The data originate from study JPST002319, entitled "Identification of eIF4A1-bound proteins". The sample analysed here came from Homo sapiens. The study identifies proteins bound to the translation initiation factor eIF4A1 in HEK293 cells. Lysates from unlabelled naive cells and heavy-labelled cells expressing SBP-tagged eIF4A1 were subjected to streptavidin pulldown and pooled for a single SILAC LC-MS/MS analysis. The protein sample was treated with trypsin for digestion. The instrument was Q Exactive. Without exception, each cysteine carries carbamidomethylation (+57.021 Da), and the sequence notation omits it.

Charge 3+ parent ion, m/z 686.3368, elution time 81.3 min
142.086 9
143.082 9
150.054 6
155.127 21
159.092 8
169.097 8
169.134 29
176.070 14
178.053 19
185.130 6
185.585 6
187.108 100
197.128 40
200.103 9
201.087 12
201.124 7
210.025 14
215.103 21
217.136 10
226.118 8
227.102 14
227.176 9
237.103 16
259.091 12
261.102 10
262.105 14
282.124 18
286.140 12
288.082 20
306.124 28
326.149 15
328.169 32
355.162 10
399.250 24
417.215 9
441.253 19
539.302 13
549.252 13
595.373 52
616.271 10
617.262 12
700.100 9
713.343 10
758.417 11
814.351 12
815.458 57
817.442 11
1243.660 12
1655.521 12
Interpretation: DVDDGLQAAEEVGYPVMIK[+8.0142]
Chance of being right: 85%
Formula: C83[13C]6H141N19[15N]2O32S
Calculated mass: 2055.9914 Da
Error: -1.4 ppm
Matched intensity: 46%
Bond coverage: 6 of 18
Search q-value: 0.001
Protein's organism: Homo sapiens
Neutral mass: 2055.989 Da
Residues the ladder does not order: D1-V2, D3-A8, A9-V12, G13-Y14, P15-V16, M17-I18
Peak labels:
a2	187.108
y7	815.458
y5	595.373
internal PVM	328.169
y3	399.250
b2	215.103
y1	155.127
internal DDG	288.082
internal PVMI	441.253
y11	1243.660
b8	814.351
internal DGL	286.140
internal VGYP	417.215